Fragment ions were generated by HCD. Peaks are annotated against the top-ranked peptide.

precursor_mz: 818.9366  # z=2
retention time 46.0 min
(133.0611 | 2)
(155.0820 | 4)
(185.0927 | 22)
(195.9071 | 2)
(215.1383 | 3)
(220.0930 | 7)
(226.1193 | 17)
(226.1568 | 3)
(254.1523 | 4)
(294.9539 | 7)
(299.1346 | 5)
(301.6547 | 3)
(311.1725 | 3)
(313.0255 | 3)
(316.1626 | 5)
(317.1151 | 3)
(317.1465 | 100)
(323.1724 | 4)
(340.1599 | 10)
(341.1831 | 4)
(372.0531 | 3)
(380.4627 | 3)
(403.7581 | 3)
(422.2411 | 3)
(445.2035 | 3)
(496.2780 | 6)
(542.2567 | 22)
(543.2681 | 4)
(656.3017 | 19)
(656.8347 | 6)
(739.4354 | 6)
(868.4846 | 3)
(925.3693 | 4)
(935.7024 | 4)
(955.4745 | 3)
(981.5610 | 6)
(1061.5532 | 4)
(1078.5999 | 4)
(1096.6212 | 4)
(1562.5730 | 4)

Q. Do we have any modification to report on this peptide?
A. No modifications to list.

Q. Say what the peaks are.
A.
- 133.0611: y1
- 220.0930: y2
- 317.1465: y3
- 445.2035: y4
- 542.2567: y5
- 656.3017: y6
- 955.4745: y9
- 496.2780: b5
- 981.5610: b10
- 299.1346: y3-H2O
- 215.1383: a2
- 155.0820: internal-PG
- 185.0927: internal-PS
- 226.1193: internal-PQ
- 254.1523: internal-PGV
- 311.1725: internal-VNP
- 323.1724: internal-PQP
- 340.1599: internal-NPQ
- 341.1831: internal-PGVS

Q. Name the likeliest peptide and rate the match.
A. IEPGVSVSLVNPQPSN
Confidence in the match: very strong

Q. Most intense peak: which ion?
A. That's y3 at m/z 317.1465, in other words the last 3 residues (PSN), charge 1+.